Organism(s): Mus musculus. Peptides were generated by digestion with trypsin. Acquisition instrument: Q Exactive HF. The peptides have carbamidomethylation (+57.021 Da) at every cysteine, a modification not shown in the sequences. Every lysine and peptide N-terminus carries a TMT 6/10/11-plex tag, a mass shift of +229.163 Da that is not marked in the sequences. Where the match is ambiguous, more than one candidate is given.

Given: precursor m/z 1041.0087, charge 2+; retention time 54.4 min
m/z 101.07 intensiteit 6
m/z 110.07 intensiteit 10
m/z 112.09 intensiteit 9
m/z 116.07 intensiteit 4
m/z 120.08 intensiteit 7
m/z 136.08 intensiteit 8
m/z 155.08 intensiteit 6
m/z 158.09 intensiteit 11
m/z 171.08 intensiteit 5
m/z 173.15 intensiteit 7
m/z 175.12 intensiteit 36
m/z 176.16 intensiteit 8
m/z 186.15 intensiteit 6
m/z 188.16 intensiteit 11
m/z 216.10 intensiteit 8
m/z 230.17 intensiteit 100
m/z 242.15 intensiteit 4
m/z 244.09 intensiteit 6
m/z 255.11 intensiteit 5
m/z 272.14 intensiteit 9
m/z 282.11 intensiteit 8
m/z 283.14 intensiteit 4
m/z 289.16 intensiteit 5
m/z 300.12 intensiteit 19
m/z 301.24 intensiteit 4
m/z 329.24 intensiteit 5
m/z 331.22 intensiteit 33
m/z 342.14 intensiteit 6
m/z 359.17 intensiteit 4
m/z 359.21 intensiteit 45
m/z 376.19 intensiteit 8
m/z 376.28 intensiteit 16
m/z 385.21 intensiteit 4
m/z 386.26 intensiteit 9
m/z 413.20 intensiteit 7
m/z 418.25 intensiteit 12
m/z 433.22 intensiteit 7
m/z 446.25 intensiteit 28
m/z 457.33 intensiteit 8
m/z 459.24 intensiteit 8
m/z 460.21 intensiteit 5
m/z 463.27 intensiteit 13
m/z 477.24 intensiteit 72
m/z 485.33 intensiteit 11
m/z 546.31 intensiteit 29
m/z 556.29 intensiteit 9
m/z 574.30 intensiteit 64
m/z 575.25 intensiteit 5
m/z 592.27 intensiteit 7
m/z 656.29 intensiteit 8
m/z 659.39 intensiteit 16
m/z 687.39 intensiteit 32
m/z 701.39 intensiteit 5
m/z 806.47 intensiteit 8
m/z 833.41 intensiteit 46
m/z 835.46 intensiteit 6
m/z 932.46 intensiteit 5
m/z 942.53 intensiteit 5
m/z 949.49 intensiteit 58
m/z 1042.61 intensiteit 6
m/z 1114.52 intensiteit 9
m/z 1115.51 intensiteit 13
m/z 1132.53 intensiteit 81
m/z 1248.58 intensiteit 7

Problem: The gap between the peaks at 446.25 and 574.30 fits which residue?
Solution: Observed difference: 128.05. Matching residue: glutamine (Q). Residue mass: 128.06.

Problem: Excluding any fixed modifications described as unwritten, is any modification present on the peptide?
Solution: No, none.

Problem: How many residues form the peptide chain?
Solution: The peptide has 16 residues.

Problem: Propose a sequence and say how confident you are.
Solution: ESQLFDPSDLQDTSNR, probability 99%

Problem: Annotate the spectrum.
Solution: 175.12 y1 | 289.16 y2 | 376.19 y3 | 477.24 y4 | 592.27 y5 | 833.41 y7 | 1132.53 y10 | 359.21 b1 | 446.25 b2 | 574.30 b3 | 687.39 b4 | 949.49 b6 | 158.09 y1-NH3 | 272.14 y2-NH3 | 359.17 y3-NH3 | 459.24 y4-H2O | 460.21 y4-NH3 | 575.25 y5-NH3 | 1114.52 y10-H2O | 556.29 b3-H2O | 932.46 b6-NH3 | 331.22 a1 | 418.25 a2 | 546.31 a3 | 659.39 a4 | 216.10 int(SQ) | 242.15 int(QL) | 244.09 int(QD) | 282.11 int(DPS-H2O) | 300.12 int(DPS) | 413.20 int(PSDL) | 656.29 int(PSDLQD) | 101.07 Imm-Q | 112.09 Imm-R-NH3 | 120.08 Imm-F | 230.17 intact tag

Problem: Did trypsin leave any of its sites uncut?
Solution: None.